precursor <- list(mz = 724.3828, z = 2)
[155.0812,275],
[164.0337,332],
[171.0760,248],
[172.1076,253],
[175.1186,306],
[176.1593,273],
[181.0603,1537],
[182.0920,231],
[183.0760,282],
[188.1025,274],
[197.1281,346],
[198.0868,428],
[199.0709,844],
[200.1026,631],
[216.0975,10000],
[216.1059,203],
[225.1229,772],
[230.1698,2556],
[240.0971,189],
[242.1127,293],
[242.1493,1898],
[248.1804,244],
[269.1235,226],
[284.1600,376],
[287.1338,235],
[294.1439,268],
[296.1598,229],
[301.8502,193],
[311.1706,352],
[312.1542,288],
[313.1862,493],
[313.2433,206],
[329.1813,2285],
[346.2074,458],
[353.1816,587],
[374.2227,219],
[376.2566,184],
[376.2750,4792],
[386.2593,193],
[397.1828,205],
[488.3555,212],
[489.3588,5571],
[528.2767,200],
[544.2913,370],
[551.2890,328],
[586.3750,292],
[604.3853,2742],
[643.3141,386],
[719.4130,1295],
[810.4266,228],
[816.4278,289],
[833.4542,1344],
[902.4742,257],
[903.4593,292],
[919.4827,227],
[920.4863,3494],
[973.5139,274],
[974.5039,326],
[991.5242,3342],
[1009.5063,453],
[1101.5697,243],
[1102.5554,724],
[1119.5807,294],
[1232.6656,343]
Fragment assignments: y1 +K[TMT6plex] (376.28), y2 +L (489.36), y3 +D (604.39), y4 +D (719.41), y5 +N (833.45), y6 +S (920.49), y7 +A (991.52), y8 +Q (1119.58), y9 +L (1232.67), b2 +SQ (216.10), b3 +L (329.18), b5 +QA (528.28), y3-18 (586.38), y5-17 (816.43), y6-18 (902.47), y6-17 (903.46), y7-18 (973.51), y7-17 (974.50), y8-18 (1101.57), y8-17 (1102.56), y8-18^2 (551.29), b2-18 (198.09), b2-17 (199.07), b3-18 (311.17), b3-17 (312.15), a2 (188.10), int QA-28 (172.11), int QA (200.10), int QL (242.15), int QAS-18 (269.12), int QAS (287.13), int LQA (313.19), cleaved tag (230.17)
Candidate: SQLQASNDDLK[TMT6plex]
Certainty: firm
Modifications: a TMT 6/10/11-plex tag on K11 | Mass error: -0.5 ppm | Share of listed intensity explained: 82% | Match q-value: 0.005 | From protein: Paramyosin (A0A286QYA2) | Protein positions: 228-238 | Precursor neutral mass: 1446.751 Da | Stretches of unproven order: S1-Q2

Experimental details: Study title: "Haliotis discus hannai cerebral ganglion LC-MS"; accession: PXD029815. The specimen is from Haliotis discus hannai. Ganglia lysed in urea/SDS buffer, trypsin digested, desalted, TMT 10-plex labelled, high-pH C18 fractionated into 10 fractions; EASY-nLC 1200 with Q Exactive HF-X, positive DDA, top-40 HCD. The sample: run type: fraction series; material: cerebral ganglion; time of day: 00:00 (group D) and 12:00 (group L) mixed in TMT set. Proteolytic enzyme: trypsin. Peptides were fragmented with HCD.